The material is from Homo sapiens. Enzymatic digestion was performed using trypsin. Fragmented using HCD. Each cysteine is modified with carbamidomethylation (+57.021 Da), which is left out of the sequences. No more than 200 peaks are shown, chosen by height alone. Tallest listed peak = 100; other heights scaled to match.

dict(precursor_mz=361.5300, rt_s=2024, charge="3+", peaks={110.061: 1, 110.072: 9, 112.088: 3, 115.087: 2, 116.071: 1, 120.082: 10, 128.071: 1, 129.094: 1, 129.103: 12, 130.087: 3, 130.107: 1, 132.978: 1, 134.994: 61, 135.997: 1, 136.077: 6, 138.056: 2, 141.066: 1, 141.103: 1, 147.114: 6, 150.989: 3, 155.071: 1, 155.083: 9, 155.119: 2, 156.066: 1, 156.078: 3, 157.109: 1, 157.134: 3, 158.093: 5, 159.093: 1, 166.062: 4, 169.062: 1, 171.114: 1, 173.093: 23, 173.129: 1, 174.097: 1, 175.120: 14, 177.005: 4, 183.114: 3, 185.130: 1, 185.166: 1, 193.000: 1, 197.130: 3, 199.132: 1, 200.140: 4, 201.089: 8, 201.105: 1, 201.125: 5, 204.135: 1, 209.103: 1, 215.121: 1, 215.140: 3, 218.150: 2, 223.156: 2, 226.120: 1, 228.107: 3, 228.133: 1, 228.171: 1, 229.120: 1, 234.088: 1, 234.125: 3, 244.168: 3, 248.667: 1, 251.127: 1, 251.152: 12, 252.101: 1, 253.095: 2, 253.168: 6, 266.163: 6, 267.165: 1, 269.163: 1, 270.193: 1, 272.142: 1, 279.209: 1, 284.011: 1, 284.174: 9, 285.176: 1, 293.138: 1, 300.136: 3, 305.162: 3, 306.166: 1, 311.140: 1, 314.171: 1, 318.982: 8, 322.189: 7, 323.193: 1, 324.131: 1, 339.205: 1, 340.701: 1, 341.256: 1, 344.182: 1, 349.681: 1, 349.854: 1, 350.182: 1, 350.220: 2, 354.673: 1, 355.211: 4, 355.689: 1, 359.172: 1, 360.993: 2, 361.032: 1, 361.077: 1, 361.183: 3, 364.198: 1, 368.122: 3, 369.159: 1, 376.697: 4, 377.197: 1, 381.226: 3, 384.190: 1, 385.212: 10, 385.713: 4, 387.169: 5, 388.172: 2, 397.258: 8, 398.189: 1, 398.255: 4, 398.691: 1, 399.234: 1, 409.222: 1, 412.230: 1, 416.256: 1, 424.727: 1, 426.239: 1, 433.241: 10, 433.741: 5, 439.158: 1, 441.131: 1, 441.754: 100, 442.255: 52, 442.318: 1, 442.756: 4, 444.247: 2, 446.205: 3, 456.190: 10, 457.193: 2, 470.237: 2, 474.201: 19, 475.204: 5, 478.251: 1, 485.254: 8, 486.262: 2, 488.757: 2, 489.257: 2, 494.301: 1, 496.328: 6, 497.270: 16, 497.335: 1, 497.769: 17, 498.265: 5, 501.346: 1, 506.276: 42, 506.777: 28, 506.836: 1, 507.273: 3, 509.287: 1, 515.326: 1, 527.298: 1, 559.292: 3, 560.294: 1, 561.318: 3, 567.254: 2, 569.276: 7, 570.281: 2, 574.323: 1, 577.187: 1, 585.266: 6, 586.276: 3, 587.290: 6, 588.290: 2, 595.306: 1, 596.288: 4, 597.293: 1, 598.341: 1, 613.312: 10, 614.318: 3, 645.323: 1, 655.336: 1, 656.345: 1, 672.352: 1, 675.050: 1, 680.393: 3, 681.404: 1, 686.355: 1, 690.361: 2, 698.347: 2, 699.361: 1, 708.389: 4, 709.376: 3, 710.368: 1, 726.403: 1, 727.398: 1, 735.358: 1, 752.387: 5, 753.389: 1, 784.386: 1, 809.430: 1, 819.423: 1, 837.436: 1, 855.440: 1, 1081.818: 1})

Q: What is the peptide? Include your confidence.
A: AELRQYFR
Confidence: probable, 90%

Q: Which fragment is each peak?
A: 441.754 is y6^2, 442.255 is y6^2 isotope, 506.276 is y7^2, 506.777 is y7^2 isotope, 173.093 is a2, 497.769 is y7-18^2 isotope, 497.270 is y7-18^2, 175.120 is y1, 613.312 is y4, 120.082 is immonium F, 385.212 is y5^2, 433.241 is y6-17^2, 201.089 is b2, 485.254 is y3, 322.189 is y2, 136.077 is immonium Y, 752.387 is y5-17, 433.741 is y6-17^2 isotope, 158.093 is y1-17, 376.697 is y5-17^2, 442.756 is y6^2 2nd isotope, 596.288 is y4-17, 385.713 is y5^2 isotope, 398.255 is LRQ internal, 614.318 is y4 isotope, 561.318 is LRQY internal, 112.088 is immonium R-17, 305.162 is y2-17, 486.262 is y3 isotope, 595.306 is y4-18, 270.193 is LR internal, 753.389 is y5-17 isotope, 157.109 is y1-18, 314.171 is b3, 377.197 is y5-17^2 isotope, 527.298 is ELRQ internal, 306.166 is y2-17 isotope, 597.293 is y4-17 isotope, 174.097 is a2 isotope, 311.140 is YF internal, 323.193 is y2 isotope